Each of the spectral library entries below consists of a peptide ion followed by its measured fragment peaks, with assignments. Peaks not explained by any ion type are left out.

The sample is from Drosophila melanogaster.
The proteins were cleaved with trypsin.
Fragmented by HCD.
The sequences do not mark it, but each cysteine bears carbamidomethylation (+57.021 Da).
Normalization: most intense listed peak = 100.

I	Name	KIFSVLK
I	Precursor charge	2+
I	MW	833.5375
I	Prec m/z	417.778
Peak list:
(101.108, 4.1%) (a1+)
(120.081, 35.3%) (immonium F)
(129.103, 100.0%) (y1-H2O+)
(130.087, 24.4%) (y1-NH3+)
(147.113, 37.1%) (y1+)
(214.192, 3.6%) (a2+)
(215.140, 2.8%) (y4-NH3++)
(224.177, 2.8%) (b2-H2O+)
(225.161, 5.6%) (b2-NH3+)
(242.187, 7.3%) (b2+)
(260.198, 27.6%) (y2+)
(300.193, 3.0%) (int(SVL))
(316.167, 17.4%) (int(FSV-H2O))
(330.183, 7.2%) (int(IFS-H2O))
(334.177, 12.2%) (int(FSV))
(348.193, 6.3%) (int(IFS))
(359.266, 6.8%) (y3+)
(372.230, 2.9%) (b3-NH3+)
(409.265, 6.6%) (precursor-NH3++)
(446.299, 9.9%) (y4+)
(447.262, 10.0%) (int(IFSV))
(459.262, 2.8%) (b4-NH3+)
(547.365, 4.8%) (a5+)
(557.347, 5.0%) (b5-H2O+)
(575.358, 8.9%) (b5+)
(593.368, 51.0%) (y5+)
(660.448, 3.0%) (a6+)
(688.441, 2.8%) (b6+)
(706.452, 29.9%) (y6+)
Conf.: very strong, 99%

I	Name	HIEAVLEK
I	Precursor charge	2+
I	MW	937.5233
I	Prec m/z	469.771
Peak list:
(102.056, 13.2%) (immonium E)
(110.072, 100.0%) (immonium H)
(129.103, 38.0%) (y1-H2O+)
(130.087, 33.7%) (y1-NH3+)
(147.114, 43.2%) (y1+)
(173.093, 1.4%) (int(EA-CO))
(185.166, 1.7%) (int(VL-CO))
(201.088, 4.5%) (int(EA))
(213.161, 1.5%) (int(VL))
(215.140, 1.7%) (int(IE-CO))
(223.156, 69.9%) (a2+)
(243.135, 7.7%) (int(IE))
(251.151, 42.8%) (b2+)
(258.146, 24.8%) (y2-H2O+)
(276.157, 16.9%) (y2+)
(282.146, 2.4%) (int(EAV-H2O))
(284.199, 1.5%) (int(AVL))
(300.157, 10.7%) (int(EAV))
(314.172, 5.5%) (int(IEA))
(362.184, 10.8%) (b3-H2O+)
(371.231, 1.6%) (y3-H2O+)
(380.194, 7.9%) (b3+)
(389.241, 16.8%) (y3+)
(413.241, 10.4%) (int(IEAV))
(451.232, 22.7%) (b4+)
(460.767, 1.2%) (precursor-H2O++)
(488.309, 4.4%) (y4+)
(522.307, 11.6%) (a5+)
(550.301, 46.0%) (b5+)
(559.348, 7.4%) (y5+)
(635.393, 4.7%) (a6+)
(663.386, 20.2%) (b6+)
(670.380, 6.9%) (y6-H2O+)
(688.391, 35.8%) (y6+)
(792.430, 7.5%) (b7+)
(801.476, 25.0%) (y7+)
Conf.: very strong, 99%

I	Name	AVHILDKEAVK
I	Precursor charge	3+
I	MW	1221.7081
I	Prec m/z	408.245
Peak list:
(102.056, 3.6%) (immonium E)
(110.072, 62.5%) (immonium H)
(129.103, 64.8%) (y1-H2O+)
(130.087, 37.9%) (y1-NH3+)
(143.119, 100.0%) (a2+)
(147.113, 44.8%) (y1+)
(171.114, 23.0%) (b2+)
(201.088, 7.8%) (int(EA))
(201.124, 16.1%) (int(LD-CO))
(209.140, 2.7%) (int(VH-CO))
(223.156, 44.4%) (int(HI-CO))
(228.172, 2.6%) (y2-H2O+)
(229.119, 2.9%) (int(LD))
(237.135, 11.6%) (int(VH))
(244.130, 4.4%) (int(DK))
(246.182, 10.8%) (y2+)
(251.151, 34.6%) (int(HI))
(258.145, 2.1%) (int(KE))
(279.169, 3.8%) (y5-NH3++)
(287.683, 3.3%) (y5++)
(290.162, 10.5%) (b3-H2O+)
(300.157, 2.4%) (int(EAV))
(308.173, 38.9%) (b3+)
(317.220, 17.9%) (y3+)
(350.219, 3.9%) (int(VHI))
(351.543, 8.4%) (y9+++)
(364.236, 4.0%) (int(HIL))
(393.263, 3.4%) (a4+)
(401.739, 2.8%) (y7++)
(421.257, 13.3%) (b4+)
(428.253, 12.8%) (y4-H2O+)
(446.263, 19.9%) (y4+)
(453.758, 6.1%) (b8++)
(458.281, 5.4%) (y8++)
(479.264, 16.7%) (int(HILD))
(486.259, 3.0%) (int(LDKE))
(489.273, 2.7%) (b9++)
(517.806, 2.5%) (y9-H2O++)
(526.811, 21.3%) (y9++)
(534.342, 4.7%) (b5+)
(574.359, 11.5%) (y5+)
(576.350, 2.3%) (y10++)
(649.370, 8.8%) (b6+)
(689.386, 17.3%) (y6+)
(802.471, 31.7%) (y7+)
(906.509, 6.6%) (b8+)
(915.554, 13.8%) (y8+)
Conf.: very strong, 99%

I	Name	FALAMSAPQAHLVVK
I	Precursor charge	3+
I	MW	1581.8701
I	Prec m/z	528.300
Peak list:
(104.054, 6.9%) (immonium M)
(110.072, 4.7%) (immonium H)
(120.082, 100.0%) (immonium F)
(129.103, 55.9%) (y1-H2O+)
(130.087, 14.4%) (y1-NH3+)
(147.114, 16.9%) (y1+)
(173.129, 5.1%) (y3++)
(191.119, 28.5%) (a2+)
(219.114, 36.4%) (b2+)
(246.181, 5.8%) (y2+)
(256.167, 7.1%) (int(ALA))
(332.197, 5.5%) (b3+)
(345.251, 4.9%) (y3+)
(446.278, 6.1%) (y8++)
(547.302, 4.0%) (int(PQAHL))
(611.303, 15.6%) (b12-NH3++)
(646.369, 13.3%) (int(PQAHLV))
(891.548, 34.8%) (y8+)
(1049.614, 11.5%) (y10+)
Conf.: very strong, 99%

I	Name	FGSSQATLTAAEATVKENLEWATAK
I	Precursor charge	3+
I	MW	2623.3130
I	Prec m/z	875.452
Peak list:
(101.072, 17.9%) (immonium Q)
(120.082, 100.0%) (immonium F)
(129.103, 33.1%) (y1-H2O+)
(130.087, 8.4%) (y1-NH3+)
(145.062, 9.8%) (int(GS))
(147.113, 21.6%) (y1+)
(155.082, 8.7%) (int(AT-H2O))
(159.092, 19.7%) (immonium W)
(173.093, 8.2%) (int(AT))
(177.103, 14.6%) (a2+)
(187.145, 7.6%) (int(TL-CO))
(201.124, 8.0%) (y2-NH3+)
(205.098, 60.4%) (b2+)
(215.140, 15.4%) (int(TL))
(216.099, 22.5%) (int(SQ))
(218.151, 19.9%) (y2+)
(272.125, 11.0%) (int(AAE))
(274.121, 13.5%) (b3-H2O+)
(287.137, 7.5%) (int(SQA))
(292.131, 29.6%) (b3+)
(316.130, 8.8%) (int(EW))
(319.199, 29.2%) (y3+)
(361.152, 18.9%) (b4-H2O+)
(372.227, 7.1%) (y4-H2O+)
(379.163, 8.5%) (b4+)
(390.237, 12.3%) (y4+)
(489.212, 8.1%) (b5-H2O+)
(507.223, 6.6%) (b5+)
(560.250, 6.7%) (b6-H2O+)
(576.317, 21.0%) (y5+)
(578.261, 11.0%) (b6+)
(705.359, 11.5%) (y6+)
(830.934, 11.2%) (y15++)
(866.454, 16.7%) (y16++)
(916.979, 24.7%) (y17++)
(932.487, 16.4%) (y8+)
(973.524, 26.8%) (y18++)
(1024.043, 33.4%) (y19++)
(1024.542, 55.1%) (y19++ 13C)
(1043.527, 7.7%) (y9-H2O+)
(1051.053, 10.6%) (y20-NH3++)
(1059.560, 32.7%) (y20++)
(1061.538, 33.0%) (y9+)
(1114.583, 10.3%) (y21-H2O++)
(1189.626, 37.2%) (y10+)
(1210.621, 6.6%) (y23++)
(1239.623, 7.1%) (b24++)
(1288.694, 15.1%) (y11+)
(1389.738, 17.2%) (y12+)
(1460.787, 8.4%) (y13+)
(1461.783, 11.2%) (y13+ 13C)
(1589.832, 14.7%) (y14+)
(1660.858, 7.0%) (y15+)
Conf.: very strong, 99%

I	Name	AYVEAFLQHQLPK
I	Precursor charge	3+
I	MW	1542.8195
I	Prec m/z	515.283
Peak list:
(101.072, 4.2%) (immonium Q)
(102.056, 3.2%) (immonium E)
(110.072, 5.2%) (immonium H)
(120.082, 25.9%) (immonium F)
(129.103, 13.5%) (y1-H2O+)
(136.076, 100.0%) (immonium Y)
(147.114, 8.0%) (y1+)
(173.094, 3.9%) (int(EA-CO))
(191.119, 3.8%) (int(AF-CO))
(201.088, 5.0%) (int(EA))
(201.125, 13.8%) (int(VE-CO))
(207.114, 75.3%) (a2+)
(211.145, 2.6%) (int(LP))
(219.114, 5.7%) (int(AF))
(226.156, 7.3%) (y2-H2O+)
(229.119, 23.3%) (int(VE))
(235.109, 29.6%) (b2+)
(235.145, 12.4%) (int(YV-CO))
(244.167, 35.3%) (y2+)
(263.141, 2.7%) (int(YV))
(266.126, 5.5%) (int(QH))
(300.157, 11.1%) (int(VEA))
(348.157, 4.3%) (int(EAF))
(357.251, 6.0%) (y3+)
(379.211, 2.8%) (int(LQH))
(394.186, 3.7%) (int(QHQ))
(461.243, 3.3%) (int(EAFL))
(507.271, 3.9%) (int(LQHQ))
(596.832, 3.0%) (y10-H2O++)
(597.323, 3.0%) (y10-NH3++)
(622.371, 10.5%) (y5+)
(733.404, 3.6%) (y6-NH3+)
(750.426, 11.5%) (y6+)
(863.513, 12.7%) (y7+)
(1010.579, 4.1%) (y8+)
(1081.620, 7.0%) (y9+)
Conf.: very strong, 99%